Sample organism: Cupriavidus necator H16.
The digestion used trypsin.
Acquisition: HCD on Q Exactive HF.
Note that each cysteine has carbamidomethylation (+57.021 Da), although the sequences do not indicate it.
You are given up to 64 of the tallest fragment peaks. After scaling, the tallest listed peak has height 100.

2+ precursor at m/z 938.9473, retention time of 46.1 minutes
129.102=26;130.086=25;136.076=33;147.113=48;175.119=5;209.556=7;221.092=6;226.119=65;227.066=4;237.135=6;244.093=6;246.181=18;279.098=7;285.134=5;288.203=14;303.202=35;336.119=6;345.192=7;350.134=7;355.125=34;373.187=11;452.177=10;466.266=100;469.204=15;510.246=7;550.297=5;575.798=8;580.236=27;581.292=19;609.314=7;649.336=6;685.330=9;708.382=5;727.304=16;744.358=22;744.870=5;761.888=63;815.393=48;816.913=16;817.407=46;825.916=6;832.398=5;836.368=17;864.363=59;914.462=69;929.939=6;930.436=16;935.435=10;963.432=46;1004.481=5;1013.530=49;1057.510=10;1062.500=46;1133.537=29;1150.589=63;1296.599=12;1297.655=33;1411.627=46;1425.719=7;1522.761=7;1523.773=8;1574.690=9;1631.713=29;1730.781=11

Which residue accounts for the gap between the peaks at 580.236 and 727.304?
Difference 147.068, in line with phenylalanine (F) (residue mass 147.068).

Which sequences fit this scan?
(pyro)-QDQPQFHVVAYDYGVK [firm]

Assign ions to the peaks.
* 466.266 = y4
* 914.462 = y8
* 226.119 = int QP
* 761.888 = y13^2
* 1150.589 = y10
* 864.363 = b7
* 1013.530 = y9
* 815.393 = y7
* 147.113 = y1
* 963.432 = b8
* 817.407 = y14-NH3^2
* 1062.500 = b9
* 1411.627 = b12
* 303.202 = y3
* 355.125 = b3
* 136.076 = immonium Y
* 1297.655 = y11
* 1631.713 = b14
* 1133.537 = b10
* 580.236 = b5
* 129.102 = y1-H2O
* 130.086 = y1-NH3
* 744.358 = y6
* 581.292 = y5
* 246.181 = y2
* 836.368 = a7
* 930.436 = prec-NH3^2
* 816.913 = y14-H2O^2
* 727.304 = b6
* 469.204 = int DQPQ
* 1296.599 = b11
* 1730.781 = b15
* 373.187 = int PQF
* 452.177 = b4
* 935.435 = a8
* 1574.690 = b13
* 575.798 = y10^2
* 1523.773 = y13 M+1
* 609.314 = int PQFHV
* 1425.719 = y12
* 350.134 = int AYD
* 279.098 = int YD
* 1522.761 = y13
* 510.246 = int PQFH
* 649.336 = y11^2
* 244.093 = int DQ
* 336.119 = int DYG
* 929.939 = prec-H2O^2
* 825.916 = y14^2
* 221.092 = int YG
* 237.135 = int HV
* 285.134 = int FH
* 708.382 = int PQFHVV
* 227.066 = b2

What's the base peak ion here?
Peak at m/z 466.266, assigned y4: the last 4 residues (YGVK), charge 1+.

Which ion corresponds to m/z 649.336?
What appears at m/z 649.336 is y11^2, namely the last 11 residues (FHVVAYDYGVK), charge 2+.

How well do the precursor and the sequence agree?
The calculated m/z is 938.9469, so the error is +0.5 ppm.